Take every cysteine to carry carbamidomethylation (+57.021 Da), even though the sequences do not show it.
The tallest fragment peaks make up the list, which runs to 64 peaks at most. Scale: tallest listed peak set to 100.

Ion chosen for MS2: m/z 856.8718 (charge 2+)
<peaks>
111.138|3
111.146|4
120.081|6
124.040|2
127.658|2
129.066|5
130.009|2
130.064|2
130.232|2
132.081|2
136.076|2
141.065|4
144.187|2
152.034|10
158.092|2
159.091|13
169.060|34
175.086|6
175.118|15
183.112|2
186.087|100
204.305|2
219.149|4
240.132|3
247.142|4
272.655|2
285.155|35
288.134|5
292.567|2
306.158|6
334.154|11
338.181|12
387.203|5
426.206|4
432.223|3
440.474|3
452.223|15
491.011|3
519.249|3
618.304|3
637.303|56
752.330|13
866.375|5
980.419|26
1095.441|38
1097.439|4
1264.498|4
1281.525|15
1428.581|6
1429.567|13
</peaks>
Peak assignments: immonium F at 120.081, immonium Y at 136.076, a2 at 158.092, immonium W at 159.091, b2-NH3 at 169.060, y1 at 175.118, b2 at 186.087, internal VF-CO at 219.149, internal VF at 247.142, b3 at 285.155, internal FW-CO at 306.158, internal FW at 334.154, y2 at 338.181, b4 at 432.223, y3 at 452.223, b5 at 618.304, y5 at 637.303, y6 at 752.330, y7 at 866.375, y8 at 980.419, y9 at 1095.441, y10-NH3 at 1264.498, y10 at 1281.525, y11 at 1428.581
Suggested sequence: GQVFWDNNDGQNYR
Probability: 0.99
Mods: none
Error: -2.8 ppm
Share of listed intensity explained: 81%
From protein: Protein phosphatase 1 regulatory subunit 3C (PPP1R3C, Q9UQK1)
Neutral mass: 1711.729 Da
Order not fixed by the main ion series: G1-Q2, G10-Q11

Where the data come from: The sample was sourced from Homo sapiens. Fragmentation was done with HCD.